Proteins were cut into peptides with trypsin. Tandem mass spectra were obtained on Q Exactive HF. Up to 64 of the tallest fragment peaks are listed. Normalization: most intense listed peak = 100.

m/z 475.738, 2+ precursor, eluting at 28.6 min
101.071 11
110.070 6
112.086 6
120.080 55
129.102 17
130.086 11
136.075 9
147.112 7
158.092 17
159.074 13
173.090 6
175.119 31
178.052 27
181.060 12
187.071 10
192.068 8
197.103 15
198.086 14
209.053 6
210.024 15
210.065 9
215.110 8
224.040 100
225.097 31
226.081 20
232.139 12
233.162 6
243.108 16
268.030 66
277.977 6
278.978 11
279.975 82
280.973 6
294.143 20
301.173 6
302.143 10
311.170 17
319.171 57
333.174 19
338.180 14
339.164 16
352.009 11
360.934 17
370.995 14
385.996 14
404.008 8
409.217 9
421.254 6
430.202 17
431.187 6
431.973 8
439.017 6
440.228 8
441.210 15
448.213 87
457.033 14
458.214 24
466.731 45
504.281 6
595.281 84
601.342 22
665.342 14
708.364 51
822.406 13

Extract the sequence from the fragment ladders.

The neutral mass is 949.461 Da for the 2+ precursor at m/z 475.738.

y series from the C-terminal end, starting value H2O + H+ (19.018):
y1 175.119: +156.101 = R
y2 232.139: +57.020 = G
y3 319.171: +87.032 = S
y4 448.213: +129.042 = E
y5 595.281: +147.068 = F
y6 708.364: +113.083 = L/I
y7 822.406: +114.042 = N
Last y ion to MH+: 128.06 = Q

Match = QNLFESGR, mass (calc.) = 949.462 Da. These steps cannot tell L from I.

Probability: 99%
Fragment annotation: 101.071 a1; 112.086 imm. R-17; 120.080 imm. F; 158.092 y1-17; 175.119 y1; 215.110 a2; 225.097 b2-18; 226.081 b2-17; 232.139 y2; 243.108 b2; 302.143 y3-17; 319.171 y3; 338.180 b3-18; 339.164 b3-17; 430.202 y4-18; 431.187 y4-17; 448.213 y4; 466.731 parent-18(2+); 595.281 y5; 708.364 y6; 822.406 y7